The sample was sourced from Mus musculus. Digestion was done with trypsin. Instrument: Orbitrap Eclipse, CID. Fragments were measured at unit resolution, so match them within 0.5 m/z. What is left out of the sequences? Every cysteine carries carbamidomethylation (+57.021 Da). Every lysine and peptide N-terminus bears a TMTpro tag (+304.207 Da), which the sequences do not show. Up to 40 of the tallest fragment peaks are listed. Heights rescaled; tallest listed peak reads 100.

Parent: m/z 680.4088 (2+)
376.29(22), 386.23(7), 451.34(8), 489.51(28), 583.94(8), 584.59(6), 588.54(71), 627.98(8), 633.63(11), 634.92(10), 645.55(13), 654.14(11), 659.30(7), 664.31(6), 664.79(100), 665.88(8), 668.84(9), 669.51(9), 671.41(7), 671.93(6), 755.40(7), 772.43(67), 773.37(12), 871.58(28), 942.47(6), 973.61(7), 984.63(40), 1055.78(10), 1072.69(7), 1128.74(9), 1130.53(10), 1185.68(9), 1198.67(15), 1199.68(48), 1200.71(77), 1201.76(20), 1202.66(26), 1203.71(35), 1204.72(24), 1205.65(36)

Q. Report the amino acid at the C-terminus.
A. R (arginine).

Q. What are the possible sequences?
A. ALVPCQVLR (confidence 0.99)

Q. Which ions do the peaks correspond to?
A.
  376.29 b1
  489.51 b2
  588.54 b3
  671.41 precursor-18^2
  755.40 y6-17
  772.43 y6
  773.37 y6 isotope
  871.58 y7
  973.61 b6
  984.63 y8
  1072.69 b7
  1185.68 b8

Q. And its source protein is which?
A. Androgen-induced gene 1 protein (Aig1, Q9D8B1), residues 2 to 10.

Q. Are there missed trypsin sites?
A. Zero.